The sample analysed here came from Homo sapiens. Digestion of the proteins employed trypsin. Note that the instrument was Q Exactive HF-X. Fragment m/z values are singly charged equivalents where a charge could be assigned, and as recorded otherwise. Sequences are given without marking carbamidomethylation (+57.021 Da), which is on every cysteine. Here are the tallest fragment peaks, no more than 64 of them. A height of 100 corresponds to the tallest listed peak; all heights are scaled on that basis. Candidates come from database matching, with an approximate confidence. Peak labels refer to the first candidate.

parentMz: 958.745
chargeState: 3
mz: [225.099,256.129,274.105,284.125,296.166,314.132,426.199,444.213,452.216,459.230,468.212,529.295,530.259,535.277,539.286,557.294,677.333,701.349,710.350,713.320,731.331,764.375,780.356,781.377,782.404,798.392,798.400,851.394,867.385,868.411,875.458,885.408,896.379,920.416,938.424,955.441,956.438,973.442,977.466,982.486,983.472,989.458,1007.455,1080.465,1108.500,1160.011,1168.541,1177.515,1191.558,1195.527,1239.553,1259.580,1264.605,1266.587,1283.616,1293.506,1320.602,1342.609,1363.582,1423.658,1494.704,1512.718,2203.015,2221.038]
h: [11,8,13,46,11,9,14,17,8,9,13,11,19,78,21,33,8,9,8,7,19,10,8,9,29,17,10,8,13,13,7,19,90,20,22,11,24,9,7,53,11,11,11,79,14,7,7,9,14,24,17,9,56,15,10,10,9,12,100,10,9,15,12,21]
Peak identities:
mz,ion
296.166,y2+ +DR(+6)
459.230,y3+ +Y
530.259,y4+ +A
677.333,y5+ +F
764.375,y6+ +S
851.394,y7+ +S
426.199,y7++
938.424,y8+ +S
1293.506,y11+ +STS(ph)
225.099,b2+ +SH
973.442,b10+
1191.558,b12+ +FA
1320.602,b13+ +E
885.408,b17++
920.416,y8-H2O+
1007.455,y9-H3PO4+
1108.500,y10-H3PO4+
1195.527,y11-H3PO4+
1342.609,y12-H3PO4+
710.350,b7-H2O+
781.377,b8-H2O+
868.411,b9-H2O+
955.441,b10-H2O+
Match: SHTVTTTASSFAENFSTS(ph)SSSFAYDR(+6)
ID confidence: medium
Also possible: SHTVTTTASSFAENFSTSS(ph)SSFAYDR(+6) (very low)
Positional isomers that this scan does not fully resolve.
Source protein: CKLF-like MARVEL transmembrane domain-containing protein 8 (CMTM8, Q8IZV2) | Taxon: Homo sapiens | Observed mass: 2873.213 Da